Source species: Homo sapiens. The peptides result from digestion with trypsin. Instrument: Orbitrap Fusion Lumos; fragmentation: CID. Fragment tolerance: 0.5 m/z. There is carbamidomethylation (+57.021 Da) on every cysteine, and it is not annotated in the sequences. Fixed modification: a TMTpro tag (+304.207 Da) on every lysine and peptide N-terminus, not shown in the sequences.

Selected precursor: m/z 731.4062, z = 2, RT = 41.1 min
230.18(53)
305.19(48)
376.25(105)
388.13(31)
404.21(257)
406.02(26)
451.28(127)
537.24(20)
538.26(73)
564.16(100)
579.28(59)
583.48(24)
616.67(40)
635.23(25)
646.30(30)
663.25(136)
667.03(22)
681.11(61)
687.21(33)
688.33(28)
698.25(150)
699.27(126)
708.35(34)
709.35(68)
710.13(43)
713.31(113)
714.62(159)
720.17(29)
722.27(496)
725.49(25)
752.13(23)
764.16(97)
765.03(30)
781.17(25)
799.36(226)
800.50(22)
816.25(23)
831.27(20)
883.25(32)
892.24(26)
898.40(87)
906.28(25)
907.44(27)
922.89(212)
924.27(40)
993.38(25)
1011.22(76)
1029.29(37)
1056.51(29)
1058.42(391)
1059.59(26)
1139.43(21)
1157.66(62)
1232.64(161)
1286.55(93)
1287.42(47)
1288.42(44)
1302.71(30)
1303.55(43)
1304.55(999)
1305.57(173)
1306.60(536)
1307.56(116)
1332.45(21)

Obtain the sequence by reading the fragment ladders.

For precursor m/z 731.4062 and charge 2+: neutral mass 1460.798 Da.

For the y series, read from the C-terminus and start from water plus a proton (19.018):
y1 451.28: +432.26 = K(+304.21)
y2 538.26: +86.98 = S
y3 698.25: +159.99 = C(+57.02)
y4 799.36: +101.11 = T
y5 898.40: +99.04 = V
y6 1058.42: +160.02 = C(+57.02)
Spacing between the final y ion and MH+: 403.39 = V with the terminal +304.21

b ladder, starting at 1.007 for a proton, read from the N-terminus:
b1 404.21: +403.20 = V with the terminal +304.21
b2 564.16: +159.95 = C(+57.02)
b3 663.25: +99.09 = V
b5 924.27: +261.02 = a gap, perhaps C(+57.02) + T, or F + N, or M(+15.99) + N
Last b ion to whole peptide (MH+, less water): 519.52 = a gap, perhaps K(+304.21) + S

The spectrum is assigned to VCVTCSK, calculated mass 1460.798 Da.

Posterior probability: 99%
Assignments:
- a1, 376.25
- b1, 404.21
- y1, 451.28
- y2, 538.26
- b2, 564.16
- a3, 635.23
- b3-NH3, 646.30
- b3, 663.25
- y3, 698.25
- precursor-H2O++, 722.27
- y4, 799.36
- y4 iso1, 800.50
- y5, 898.40
- b5-H2O, 906.28
- b5, 924.27
- b6-H2O, 993.38
- y6, 1058.42
- y6 iso1, 1059.59